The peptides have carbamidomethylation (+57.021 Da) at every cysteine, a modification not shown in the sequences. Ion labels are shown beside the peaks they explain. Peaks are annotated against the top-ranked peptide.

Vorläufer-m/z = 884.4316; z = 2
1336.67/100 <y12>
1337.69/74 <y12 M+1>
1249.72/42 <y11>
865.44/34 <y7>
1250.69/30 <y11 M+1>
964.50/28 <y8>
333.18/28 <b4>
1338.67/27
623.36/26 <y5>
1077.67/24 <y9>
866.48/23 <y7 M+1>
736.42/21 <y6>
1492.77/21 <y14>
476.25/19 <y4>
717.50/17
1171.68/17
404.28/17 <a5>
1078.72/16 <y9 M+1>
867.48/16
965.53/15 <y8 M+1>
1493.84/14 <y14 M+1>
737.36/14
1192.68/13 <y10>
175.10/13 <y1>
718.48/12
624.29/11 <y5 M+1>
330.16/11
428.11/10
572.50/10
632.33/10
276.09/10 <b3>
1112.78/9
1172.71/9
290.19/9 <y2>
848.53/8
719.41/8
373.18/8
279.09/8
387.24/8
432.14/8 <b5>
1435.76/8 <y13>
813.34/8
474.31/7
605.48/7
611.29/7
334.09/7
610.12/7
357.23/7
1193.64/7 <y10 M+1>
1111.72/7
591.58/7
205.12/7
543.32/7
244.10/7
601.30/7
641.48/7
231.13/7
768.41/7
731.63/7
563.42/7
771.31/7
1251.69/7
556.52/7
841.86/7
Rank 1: GAFGVSGDLVEIFGEDR (confidence 99%)
Modified residues: none
Backbone bonds with an ion: 13 of 16
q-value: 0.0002
Observed mass: 1766.849 Da
Order not fixed by the main ion series: G1-F3, G14-E15

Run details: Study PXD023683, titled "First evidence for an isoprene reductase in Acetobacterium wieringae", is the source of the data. Sample details: organism: enrichment culture (Acetobacterium wieringae and Comamonas sp.); material: cells; medium: H2/bicarbonate minimal medium; treatment: isoprene; time: 10 days. Proteolytic enzyme: trypsin. Fragmentation: HCD; instrument: Orbitrap Fusion Lumos. Fragment m/z values are accurate only to about 0.5.